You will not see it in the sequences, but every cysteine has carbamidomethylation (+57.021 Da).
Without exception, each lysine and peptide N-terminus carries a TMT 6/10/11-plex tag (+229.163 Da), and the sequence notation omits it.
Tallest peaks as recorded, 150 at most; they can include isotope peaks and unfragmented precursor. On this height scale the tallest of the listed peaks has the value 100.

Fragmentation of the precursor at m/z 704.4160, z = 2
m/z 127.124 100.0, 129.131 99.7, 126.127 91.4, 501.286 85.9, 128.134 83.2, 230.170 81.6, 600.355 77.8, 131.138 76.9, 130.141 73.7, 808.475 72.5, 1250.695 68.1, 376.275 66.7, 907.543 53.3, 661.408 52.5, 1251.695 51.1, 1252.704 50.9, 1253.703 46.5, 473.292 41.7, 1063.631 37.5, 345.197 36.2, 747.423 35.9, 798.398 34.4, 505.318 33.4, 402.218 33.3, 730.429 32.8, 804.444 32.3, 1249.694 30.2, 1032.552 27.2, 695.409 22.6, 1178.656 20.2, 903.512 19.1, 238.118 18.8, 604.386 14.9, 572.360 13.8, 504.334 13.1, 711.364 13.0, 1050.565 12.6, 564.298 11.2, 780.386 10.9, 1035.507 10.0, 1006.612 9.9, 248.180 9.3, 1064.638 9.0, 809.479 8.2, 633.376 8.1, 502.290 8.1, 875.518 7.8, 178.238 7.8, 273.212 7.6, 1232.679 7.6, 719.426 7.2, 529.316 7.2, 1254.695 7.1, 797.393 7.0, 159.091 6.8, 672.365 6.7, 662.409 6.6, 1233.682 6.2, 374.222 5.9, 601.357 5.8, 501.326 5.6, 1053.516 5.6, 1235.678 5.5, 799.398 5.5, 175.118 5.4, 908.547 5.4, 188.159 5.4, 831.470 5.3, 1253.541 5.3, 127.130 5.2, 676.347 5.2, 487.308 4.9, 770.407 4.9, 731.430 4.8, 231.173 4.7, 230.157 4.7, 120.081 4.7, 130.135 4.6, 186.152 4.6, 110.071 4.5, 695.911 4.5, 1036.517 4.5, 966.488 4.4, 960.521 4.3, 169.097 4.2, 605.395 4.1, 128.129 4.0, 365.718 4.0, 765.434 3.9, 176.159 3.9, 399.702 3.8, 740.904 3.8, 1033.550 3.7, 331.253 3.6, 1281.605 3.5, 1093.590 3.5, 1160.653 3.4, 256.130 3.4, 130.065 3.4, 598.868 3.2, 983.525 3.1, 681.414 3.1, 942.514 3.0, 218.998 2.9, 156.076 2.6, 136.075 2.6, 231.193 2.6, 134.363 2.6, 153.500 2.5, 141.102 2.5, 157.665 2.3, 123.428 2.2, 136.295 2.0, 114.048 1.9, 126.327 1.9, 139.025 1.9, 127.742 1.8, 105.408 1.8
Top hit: DGVVFGVEK
Confidence in the match: high
Calculated monoisotopic mass: 1406.8175 Da
Precursor mass error: -0.0 ppm
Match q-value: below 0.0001
Source protein: Proteasome subunit alpha type (PSMA3, A0A337SD26)
Position in protein: 44-52
Taxon: Felis catus
Measured neutral mass: 1406.817 Da
Residues the ladder does not order: none
Identified fragments: y1 +K = 376.275, y2 +E = 505.318, y3 +V = 604.386, y4 +G = 661.408, y5 +F = 808.475, y6 +V = 907.543, y7 +V = 1006.612, y8 +G = 1063.631, b1 +D = 345.197, b2 +G = 402.218, b3 +V = 501.286, b4 +V = 600.355, b5 +F = 747.423, b6 +G = 804.444, b7 +V = 903.512, b8 +E = 1032.552, y2-H2O = 487.308, a2 = 374.222, a3 = 473.292, a4 = 572.360, a5 = 719.426, a7 = 875.518, precursor-H2O++ = 695.409, imm F = 120.081, tag ion = 230.170, reporter = 126.127, reporter = 127.124, reporter = 127.130, reporter = 128.129, reporter = 128.134, reporter = 129.131, reporter = 130.135, reporter = 130.141, reporter = 131.138, tag ion iso1 = 231.173, b3 iso1 = 502.290, b4 iso1 = 601.357, y3 iso1 = 605.395, y4 iso1 = 662.409, precursor-H2O++ iso1 = 695.911, y5 iso1 = 809.479, y6 iso1 = 908.547, b8 iso1 = 1033.550, y8 iso1 = 1064.638

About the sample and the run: The sample was taken from Felis catus. Sample conditions: material: kidney cortex. The protease here was trypsin. The instrument in this experiment was Orbitrap Fusion Lumos.